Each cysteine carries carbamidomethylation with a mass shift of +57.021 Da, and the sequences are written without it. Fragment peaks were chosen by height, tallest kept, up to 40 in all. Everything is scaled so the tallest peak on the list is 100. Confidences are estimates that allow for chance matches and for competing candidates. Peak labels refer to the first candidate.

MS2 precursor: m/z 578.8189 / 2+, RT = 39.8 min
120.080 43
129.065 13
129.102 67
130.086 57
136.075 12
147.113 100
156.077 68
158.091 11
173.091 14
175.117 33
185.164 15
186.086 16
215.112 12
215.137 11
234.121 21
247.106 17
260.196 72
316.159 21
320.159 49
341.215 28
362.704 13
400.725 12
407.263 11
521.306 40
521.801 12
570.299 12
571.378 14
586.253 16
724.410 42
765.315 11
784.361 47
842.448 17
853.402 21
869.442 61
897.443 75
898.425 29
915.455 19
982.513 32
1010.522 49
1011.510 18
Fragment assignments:
  147.113 y1
  260.196 y2
  571.378 y5
  521.306 y9++
  586.253 b5
  784.361 b7
  897.443 b8
  1010.522 b9
  129.102 y1-H2O
  130.086 y1-NH3
  869.442 a8
  570.299 precursor-NH3++
Match: DGQERPTILK [firm, 99%]
Modifications: none | Backbone bonds with an ion: 5 of 9 | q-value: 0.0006 | Residues whose order the peaks leave open: G2-R5, P6-T7

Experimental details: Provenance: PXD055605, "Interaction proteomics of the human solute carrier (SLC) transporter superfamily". Source organism: Homo sapiens. Conditions of this sample: strain: HEK 293 Jump In T-REx; material: cells; genotype: overexpression of strep-HA-tagged SLC15A3; treatment: doxycycline induction; dose: 1 µg/mL doxycycline; time: 24 h induction; medium: high-glucose DMEM with 10% FBS; extract: StrepTactin affinity purification. Protease for the digest: trypsin. The measurements used Q Exactive as the mass spectrometer and HCD for fragmentation.